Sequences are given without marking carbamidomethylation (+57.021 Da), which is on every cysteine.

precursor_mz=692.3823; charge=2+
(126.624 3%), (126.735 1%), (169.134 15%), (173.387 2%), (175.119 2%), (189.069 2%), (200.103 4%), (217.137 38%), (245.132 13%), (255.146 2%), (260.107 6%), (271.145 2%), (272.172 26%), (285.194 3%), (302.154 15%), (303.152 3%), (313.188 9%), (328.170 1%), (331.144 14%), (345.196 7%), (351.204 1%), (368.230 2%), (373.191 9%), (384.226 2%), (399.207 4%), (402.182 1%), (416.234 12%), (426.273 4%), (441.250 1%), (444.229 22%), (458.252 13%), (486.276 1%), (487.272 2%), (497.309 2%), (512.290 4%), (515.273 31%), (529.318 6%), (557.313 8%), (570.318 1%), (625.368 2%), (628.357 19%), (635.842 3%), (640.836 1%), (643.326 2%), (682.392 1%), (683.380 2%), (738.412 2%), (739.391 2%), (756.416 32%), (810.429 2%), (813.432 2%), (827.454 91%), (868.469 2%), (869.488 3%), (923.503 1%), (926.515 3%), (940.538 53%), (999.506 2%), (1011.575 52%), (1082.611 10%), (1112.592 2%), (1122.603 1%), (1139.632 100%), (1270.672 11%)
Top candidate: IMGAAIAQLGWPR
Reliability: very high, 99%
Lower-ranked matches: n/a
Modifications: none | Chemical formula: C63H102N18O15S | Mass error: +0.6 ppm | Share of listed intensity explained: 88% | Precursor neutral mass: 1382.750 Da
Labelled peaks:
y1	175.12
MG internal	189.07
AQ internal	200.10
a2	217.14
b2	245.13
y2-NH3	255.15
MGA internal	260.11
y2	272.17
b3	302.15
IAQ internal	313.19
MGAA internal	331.14
a4	345.20
b4	373.19
AIAQ internal	384.23
a5	416.23
IAQL internal	426.27
b5	444.23
y3	458.25
y4	515.27
a6	529.32
b6	557.31
y11++	570.32
y12++	635.84
precursor-H2O++	683.38
b8	756.42
y7-NH3	810.43
y7	827.45
b9	869.49
y8-NH3	923.50
b10	926.52
y8	940.54
y9	1011.58
y10	1082.61
b11	1112.59
y11-NH3	1122.60
y11	1139.63
y12	1270.67

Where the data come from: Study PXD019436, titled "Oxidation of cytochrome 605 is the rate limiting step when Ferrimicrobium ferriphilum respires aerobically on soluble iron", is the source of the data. The sample comes from Ferrimicrobium acidiphilum DSM 19497. Digestion protease: trypsin. Instrument: Orbitrap Fusion (fragmentation by HCD).